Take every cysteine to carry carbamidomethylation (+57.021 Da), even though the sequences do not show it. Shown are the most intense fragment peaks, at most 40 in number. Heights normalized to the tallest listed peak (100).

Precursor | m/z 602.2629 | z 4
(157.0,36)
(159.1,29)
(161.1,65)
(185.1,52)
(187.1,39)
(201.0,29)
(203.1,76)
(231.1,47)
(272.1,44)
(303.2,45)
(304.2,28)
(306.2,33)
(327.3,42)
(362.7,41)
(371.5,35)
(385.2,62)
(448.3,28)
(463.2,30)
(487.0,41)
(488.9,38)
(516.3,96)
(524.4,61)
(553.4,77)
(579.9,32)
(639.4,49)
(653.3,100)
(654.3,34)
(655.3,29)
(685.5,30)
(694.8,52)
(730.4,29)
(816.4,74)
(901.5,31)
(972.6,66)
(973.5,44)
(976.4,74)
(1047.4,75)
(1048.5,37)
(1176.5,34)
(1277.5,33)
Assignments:
161.1: a2
185.1: y1
272.1: y2
327.3: y5++
385.2: y3
463.2: y11-H2O+++
488.9: y7++
516.3: y4
524.4: y8++
639.4: y10++
653.3: y5
654.3: y5 isotope
816.4: y6
976.4: y7
1047.4: y8
1048.5: y8 isotope
1176.5: y9
1277.5: y10
Call: GMPAHFSDSAQTEACYHMLSR[Label:13C(6)15N(4)]
Estimated probability: 0.99
Not ruled out: none
Modifications: a heavy SILAC label on R21
Monoisotopic mass: 2405.0226 Da
Backbone bonds with an ion: 10 of 20
Protein match: Fermitin family homolog 3 (FERMT3, Q86UX7)
Protein positions: 180-200

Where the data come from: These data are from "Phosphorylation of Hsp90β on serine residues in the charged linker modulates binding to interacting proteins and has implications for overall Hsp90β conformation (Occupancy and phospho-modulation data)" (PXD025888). The sample derives from Homo sapiens. The data come from Orbitrap Fusion. MS2 resolution: low (0.5 m/z tolerance).